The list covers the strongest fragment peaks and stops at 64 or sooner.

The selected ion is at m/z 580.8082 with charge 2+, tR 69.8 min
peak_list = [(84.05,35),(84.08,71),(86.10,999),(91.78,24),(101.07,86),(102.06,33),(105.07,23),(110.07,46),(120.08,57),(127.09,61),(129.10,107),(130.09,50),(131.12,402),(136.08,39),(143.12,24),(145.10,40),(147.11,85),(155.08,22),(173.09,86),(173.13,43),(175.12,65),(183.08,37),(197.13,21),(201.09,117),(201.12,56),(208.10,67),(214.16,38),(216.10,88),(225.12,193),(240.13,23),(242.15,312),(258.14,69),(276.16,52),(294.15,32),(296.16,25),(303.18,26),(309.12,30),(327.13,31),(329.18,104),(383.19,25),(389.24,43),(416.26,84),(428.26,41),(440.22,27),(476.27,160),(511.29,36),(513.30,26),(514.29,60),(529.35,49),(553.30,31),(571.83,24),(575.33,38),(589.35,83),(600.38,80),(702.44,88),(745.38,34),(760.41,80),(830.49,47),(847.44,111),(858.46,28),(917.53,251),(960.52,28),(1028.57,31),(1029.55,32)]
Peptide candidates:
#1 EALSC[Carbamidomethyl]AILQR	0.99
Elemental formula: C48H85N15O16S | Monoisotopic mass: 1159.6019 Da | Mass error: -0.1 ppm | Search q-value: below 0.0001 | Source protein: Rootletin (Crocc, Q8CJ40) | Location: 688-697 | Protein's organism: Mus musculus
Ion assignments: 175.12 y1 | 303.18 y2 | 416.26 y3 | 529.35 y4 | 600.38 y5 | 760.41 y6 | 847.44 y7 | 960.52 y8 | 201.09 b2 | 183.08 b2-18 | 296.16 b3-18 | 383.19 b4-18 | 102.06 a1 | 173.09 a2 | 84.05 imm. E-18 | 86.10 imm. L/I | 101.07 imm. Q
Likely interfering peptide: LQSQLLSIEK (2+, m/z 579.84): 147.11 y1 | 242.15 b2 | 276.16 y2 | 329.18 b3 | 389.24 y3 | 476.27 y4 | 589.35 y5 | 702.44 y6 | 830.49 y7 | 917.53 y8

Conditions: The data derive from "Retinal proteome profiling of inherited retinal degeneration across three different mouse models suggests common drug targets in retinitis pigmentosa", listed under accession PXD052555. The sample was sourced from Mus musculus. The sample: material: retina; genotype: wild type; health: healthy; time: postnatal day 38; setting: dark rearing to postnatal day 28, then cyclic light rearing for 9 days; sex: female. Cleaved with trypsin. Data were collected with HCD fragmentation on Q Exactive.